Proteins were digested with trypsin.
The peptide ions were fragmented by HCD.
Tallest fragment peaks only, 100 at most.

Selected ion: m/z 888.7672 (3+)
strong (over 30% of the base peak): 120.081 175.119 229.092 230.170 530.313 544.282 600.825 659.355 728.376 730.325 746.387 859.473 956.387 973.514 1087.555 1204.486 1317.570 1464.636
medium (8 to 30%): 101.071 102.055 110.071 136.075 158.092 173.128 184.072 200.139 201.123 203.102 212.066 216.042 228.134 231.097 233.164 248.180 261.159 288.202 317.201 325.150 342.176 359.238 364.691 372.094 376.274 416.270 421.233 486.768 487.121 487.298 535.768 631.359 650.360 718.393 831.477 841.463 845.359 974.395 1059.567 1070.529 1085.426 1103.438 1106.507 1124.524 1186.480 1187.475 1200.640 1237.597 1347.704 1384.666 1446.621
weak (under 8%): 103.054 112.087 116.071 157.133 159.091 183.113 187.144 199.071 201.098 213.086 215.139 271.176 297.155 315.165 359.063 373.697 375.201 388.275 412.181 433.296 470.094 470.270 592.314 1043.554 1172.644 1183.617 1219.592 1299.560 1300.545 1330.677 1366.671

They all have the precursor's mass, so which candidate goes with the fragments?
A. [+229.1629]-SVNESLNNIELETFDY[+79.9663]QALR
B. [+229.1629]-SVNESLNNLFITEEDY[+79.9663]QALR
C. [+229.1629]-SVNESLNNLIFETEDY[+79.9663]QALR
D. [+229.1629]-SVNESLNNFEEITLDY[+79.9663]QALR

Choice B ([+229.1629]-SVNESLNNLFITEEDY[+79.9663]QALR).

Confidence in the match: very strong
Labelled peaks: 175.12: y1, 288.20: y2, 359.24: y3, 487.30: y4, 730.33: y5, 845.36: y6, 974.40: y7, 1103.44: y8, 1204.49: y9, 1317.57: y10, 1464.64: y11, 317.20: b1, 416.27: b2, 530.31: b3, 659.36: b4, 746.39: b5, 859.47: b6, 973.51: b7, 1087.56: b8, 1200.64: b9, 1347.70: b10, 158.09: y1-NH3, 271.18: y2-NH3, 470.27: y4-NH3, 956.39: y7-H2O, 1085.43: y8-H2O, 1186.48: y9-H2O, 1299.56: y10-H2O, 1300.55: y10-NH3, 1446.62: y11-H2O, 728.38: b5-H2O, 841.46: b6-H2O, 1070.53: b8-NH3, 1183.62: b9-NH3, 1330.68: b10-NH3, 388.28: a2, 631.36: a4, 718.39: a5, 831.48: a6, 1059.57: a8, 1172.64: a9, 173.13: internal-SL-CO, 183.11: internal-SL-H2O, 187.14: internal-IT-CO, 200.14: internal-LN-CO, 201.10: internal-NN-CO, 201.12: internal-SL, 203.10: internal-TE-CO, 213.09: internal-TE-H2O, 215.14: internal-IT, 228.13: internal-LN, 229.09: internal-NN, 231.10: internal-TE, 233.16: internal-LF-CO, 261.16: internal-LF, 297.16: internal-SLN-H2O, 315.17: internal-SLN, 342.18: internal-LNN, 359.06: internal-DY[+79.9663], 372.09: internal-Y[+79.9663]Q, 375.20: internal-NLF, 487.12: internal-DY[+79.9663]Q, 101.07: immonium Q, 102.06: immonium E, 112.09: immonium R-NH3, 120.08: immonium F, 136.08: immonium Y, 216.04: immonium Y(ph), 230.17: tag ion, 1187.48: y9-H2O isotope